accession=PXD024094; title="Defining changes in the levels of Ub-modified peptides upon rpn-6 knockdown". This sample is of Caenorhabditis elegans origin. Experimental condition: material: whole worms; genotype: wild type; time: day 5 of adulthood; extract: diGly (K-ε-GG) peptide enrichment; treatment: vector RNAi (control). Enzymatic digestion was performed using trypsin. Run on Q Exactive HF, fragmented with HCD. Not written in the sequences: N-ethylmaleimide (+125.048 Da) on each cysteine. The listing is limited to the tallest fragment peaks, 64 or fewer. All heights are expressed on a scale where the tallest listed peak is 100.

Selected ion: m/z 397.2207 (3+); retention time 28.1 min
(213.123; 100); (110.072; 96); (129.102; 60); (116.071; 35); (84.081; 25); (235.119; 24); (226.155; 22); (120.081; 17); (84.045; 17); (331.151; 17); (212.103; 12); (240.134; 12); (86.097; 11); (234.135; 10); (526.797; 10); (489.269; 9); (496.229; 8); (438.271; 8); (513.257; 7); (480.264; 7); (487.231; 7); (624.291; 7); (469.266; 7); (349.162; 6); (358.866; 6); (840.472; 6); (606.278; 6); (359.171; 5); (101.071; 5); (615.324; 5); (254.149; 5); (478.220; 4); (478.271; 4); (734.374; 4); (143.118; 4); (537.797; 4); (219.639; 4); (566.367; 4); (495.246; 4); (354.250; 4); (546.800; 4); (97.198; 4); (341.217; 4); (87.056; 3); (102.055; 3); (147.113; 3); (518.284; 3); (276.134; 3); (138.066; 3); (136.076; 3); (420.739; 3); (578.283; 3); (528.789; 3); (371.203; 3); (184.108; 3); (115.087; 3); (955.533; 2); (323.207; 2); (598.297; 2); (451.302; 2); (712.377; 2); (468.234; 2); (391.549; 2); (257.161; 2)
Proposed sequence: HPNFQKPKPP, probability 99%
Chemical formula: C56H84N16O13; Explained intensity: 76%; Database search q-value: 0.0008; Observed mass: 1188.640 Da
Annotated peaks: [(84.045, "imm(Q-NH3)"), (84.081, "imm(K-NH3)"), (87.056, "imm(N)"), (101.071, "imm(Q)"), (110.072, "imm(H)"), (116.071, "y(1)"), (120.081, "imm(F)"), (184.108, "int. PN-CO"), (212.103, "int. PN"), (213.123, "y(2)"), (219.639, "y(4)²⁺"), (226.155, "int. KP"), (235.119, "b(2)"), (257.161, "int. QK"), (276.134, "int. FQ"), (323.207, "y(3)-H2O"), (331.151, "b(3)-H2O"), (341.217, "y(3)"), (349.162, "b(3)"), (354.250, "int. KPK"), (359.171, "int. PNF"), (391.549, "prec-NH3³⁺"), (438.271, "y(4)"), (451.302, "int. KPKP"), (468.234, "a(4)"), (478.220, "b(4)-H2O"), (478.271, "y(8)²⁺"), (480.264, "b(8)-H2O²⁺"), (487.231, "int. PNFQ"), (489.269, "b(8)²⁺"), (496.229, "b(4)"), (518.284, "y(9)-NH3²⁺"), (526.797, "y(9)²⁺"), (528.789, "b(9)-H2O²⁺"), (537.797, "b(9)²⁺"), (566.367, "y(5)"), (606.278, "b(5)-H2O"), (615.324, "int. PNFQK"), (624.291, "b(5)"), (712.377, "int. PNFQKP"), (734.374, "b(6)-H2O"), (955.533, "y(8)")]